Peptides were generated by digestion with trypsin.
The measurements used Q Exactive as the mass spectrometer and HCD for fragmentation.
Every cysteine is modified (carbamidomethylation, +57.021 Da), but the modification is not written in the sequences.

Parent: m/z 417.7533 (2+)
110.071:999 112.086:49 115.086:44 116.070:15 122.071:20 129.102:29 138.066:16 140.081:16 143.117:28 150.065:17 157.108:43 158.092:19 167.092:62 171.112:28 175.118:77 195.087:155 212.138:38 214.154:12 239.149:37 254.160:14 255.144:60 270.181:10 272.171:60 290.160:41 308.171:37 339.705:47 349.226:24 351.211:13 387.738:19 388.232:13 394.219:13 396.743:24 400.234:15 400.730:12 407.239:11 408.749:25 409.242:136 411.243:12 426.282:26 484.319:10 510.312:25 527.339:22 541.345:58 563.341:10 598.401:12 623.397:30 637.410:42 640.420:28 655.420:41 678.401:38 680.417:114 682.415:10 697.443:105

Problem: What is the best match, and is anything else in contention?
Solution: HGLVRPR 99%

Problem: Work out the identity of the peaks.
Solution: Imm-H at 110.071, Imm-R-NH3 at 112.086, internal GL-CO at 143.117, y1-H2O at 157.108, y1-NH3 at 158.092, a2 at 167.092, internal GL at 171.112, y1 at 175.118, b2 at 195.087, y2-H2O at 254.160, y2-NH3 at 255.144, internal GLV at 270.181, y2 at 272.171, b3-H2O at 290.160, b3 at 308.171, y6++ at 349.226, b4 at 407.239, prec-H2O++ at 408.749, prec-NH3++ at 409.242, y3-NH3 at 411.243, internal GLVR at 426.282, y4-NH3 at 510.312, y4 at 527.339, b5 at 563.341, y5-NH3 at 623.397, y5 at 640.420, y6-NH3 at 680.417, y6 at 697.443

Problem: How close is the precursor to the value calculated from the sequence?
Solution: The m/z calculates to 417.7565, so the error is -7.6 ppm.

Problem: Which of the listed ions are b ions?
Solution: b2, b3, b4 and b5.